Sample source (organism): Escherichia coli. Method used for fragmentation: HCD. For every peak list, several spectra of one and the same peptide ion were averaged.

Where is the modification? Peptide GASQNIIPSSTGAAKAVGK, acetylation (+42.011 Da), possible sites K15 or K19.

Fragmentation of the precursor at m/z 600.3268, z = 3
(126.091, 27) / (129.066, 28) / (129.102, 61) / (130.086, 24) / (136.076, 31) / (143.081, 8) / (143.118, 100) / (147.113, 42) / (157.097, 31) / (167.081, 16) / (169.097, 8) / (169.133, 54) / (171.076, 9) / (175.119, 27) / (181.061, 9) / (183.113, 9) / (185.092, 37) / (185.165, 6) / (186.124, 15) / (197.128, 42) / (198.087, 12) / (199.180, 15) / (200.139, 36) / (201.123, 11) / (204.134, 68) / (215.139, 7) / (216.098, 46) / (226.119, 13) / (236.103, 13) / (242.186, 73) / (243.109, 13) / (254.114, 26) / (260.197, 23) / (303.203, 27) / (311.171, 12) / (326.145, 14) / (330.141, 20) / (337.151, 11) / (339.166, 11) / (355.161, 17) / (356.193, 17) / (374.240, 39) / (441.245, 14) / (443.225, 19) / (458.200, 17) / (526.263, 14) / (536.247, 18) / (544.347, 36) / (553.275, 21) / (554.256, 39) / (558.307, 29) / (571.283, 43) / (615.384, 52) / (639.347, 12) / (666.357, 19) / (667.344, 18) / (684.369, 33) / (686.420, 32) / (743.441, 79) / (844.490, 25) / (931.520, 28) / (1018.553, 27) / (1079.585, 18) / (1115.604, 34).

Ion evidence (y1 at 147.113, y2 at 204.134 and y4 at 374.240) fits K15, not K19. With the modification at K15, the peptide reads GASQNIIPSSTGAAK[+42.0106]AVGK.

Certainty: 99%
Peak annotations:
143.118  Imm-K(ac)
743.441  y8
204.134  y2
129.102  y1-H2O
615.384  y6
216.098  b3
571.283  b6
147.113  y1
554.256  b6-NH3
374.240  y4
185.092  int. PS
544.347  y5
1115.604  y12
684.369  b7
686.420  y7
157.097  int. VG
558.307  y12++
931.520  y10
129.066  b2
1018.553  y11
126.091  Imm-K(ac)-NH3
303.203  y3
844.490  y9
130.086  y1-NH3
553.275  b6-H2O
330.141  int. SQN
666.357  b7-H2O
443.225  int. SQNI
667.344  b7-NH3
458.200  b5
356.193  int. QNI
167.081  int. PS-H2O
186.124  y2-H2O
326.145  b4-H2O
243.109  int. QN
198.087  b3-H2O
143.081  int. AA